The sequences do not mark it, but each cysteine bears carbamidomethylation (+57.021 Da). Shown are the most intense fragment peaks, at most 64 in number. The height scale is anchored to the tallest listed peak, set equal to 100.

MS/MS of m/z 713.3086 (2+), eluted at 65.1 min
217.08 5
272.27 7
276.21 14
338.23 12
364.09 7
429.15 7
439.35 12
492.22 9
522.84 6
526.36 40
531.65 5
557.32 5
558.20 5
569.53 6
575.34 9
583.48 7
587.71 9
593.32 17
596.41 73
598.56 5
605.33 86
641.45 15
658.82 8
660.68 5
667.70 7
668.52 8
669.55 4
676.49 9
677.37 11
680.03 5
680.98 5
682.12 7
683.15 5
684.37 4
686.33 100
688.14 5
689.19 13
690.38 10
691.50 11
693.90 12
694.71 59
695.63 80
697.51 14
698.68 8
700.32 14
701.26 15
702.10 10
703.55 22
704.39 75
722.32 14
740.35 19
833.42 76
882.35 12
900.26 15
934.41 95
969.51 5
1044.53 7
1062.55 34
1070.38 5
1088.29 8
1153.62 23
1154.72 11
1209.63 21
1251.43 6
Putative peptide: SEFQTFCSTYR (0.99)
Formula: C62H88N16O21S
Share of listed intensity explained: 62%
Bond coverage: 9 of 10
Residues the ladder does not order: S1-E2
Assignments:
mz,ion
217.08,b2
338.23,y2
364.09,b3
439.35,y3
492.22,b4
522.84,y8-H2O^2
526.36,y4
575.34,b5-H2O
593.32,b5
596.41,y9-H2O^2
605.33,y9^2
686.33,y5
704.39,precursor-H2O^2
722.32,b6-H2O
740.35,b6
833.42,y6
882.35,b7-H2O
900.26,b7
934.41,y7
969.51,b8-H2O
1044.53,y8-H2O
1062.55,y8
1070.38,b9-H2O
1209.63,y9
1251.43,b10

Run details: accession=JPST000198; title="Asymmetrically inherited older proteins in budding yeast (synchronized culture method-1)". Sampled organism(s): Saccharomyces cerevisiae. Recorded for this sample: material: daughter cells; treatment: alpha-factor synchronization; time: one cell cycle after G1 release; fraction: fraction 10. Proteolysis was carried out with trypsin. The peptides were measured on LTQ Orbitrap. Fragment masses are of low resolution, good to about 0.5 m/z.